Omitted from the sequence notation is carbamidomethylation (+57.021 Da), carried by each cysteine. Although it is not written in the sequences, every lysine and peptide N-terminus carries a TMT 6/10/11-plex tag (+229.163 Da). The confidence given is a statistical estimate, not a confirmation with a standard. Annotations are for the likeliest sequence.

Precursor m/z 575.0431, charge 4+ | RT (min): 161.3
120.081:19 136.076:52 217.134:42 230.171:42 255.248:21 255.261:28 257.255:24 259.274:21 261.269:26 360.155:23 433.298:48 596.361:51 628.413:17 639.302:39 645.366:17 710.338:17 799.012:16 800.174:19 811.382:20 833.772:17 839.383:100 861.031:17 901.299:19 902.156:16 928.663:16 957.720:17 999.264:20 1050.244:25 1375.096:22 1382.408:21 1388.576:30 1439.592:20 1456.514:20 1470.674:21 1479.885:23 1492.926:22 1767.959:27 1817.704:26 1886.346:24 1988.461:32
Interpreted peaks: 433.298 -> y2 +GK | 596.361 -> y3 +Y | 639.302 -> b3 +MYD | 710.338 -> b4 +A | 839.383 -> b5 +E | 811.382 -> a5 | 360.155 -> internal PFD | 120.081 -> Imm-F | 136.076 -> Imm-Y | 230.171 -> whole tag
Proposed sequence: MYDAEVIPFDYQYGK
How sure: good, 90%
Formula: C102[13C]8H159N19[15N]2O30S
Monoisotopic mass: 2296.1492 Da
Backbone bonds with an ion: 5 of 14
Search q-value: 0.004
From protein: Vitellogenin (MGAL_10B083961, A0A8B6F3S5)
Order taken from the database: M1-D3, V6-Q12, G14-K15

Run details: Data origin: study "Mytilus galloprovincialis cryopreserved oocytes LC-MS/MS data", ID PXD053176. Organism(s): Mytilus galloprovincialis. The sample: material: oocytes; multiplexed conditions: seawater control, DMSO 1.5 M, ethylene glycol 1.5 M, each cryoprotectant with flash freezing or monitored slow freezing; fraction: 4. Proteolysis: trypsin. The mass spectrometer was LTQ Orbitrap Elite.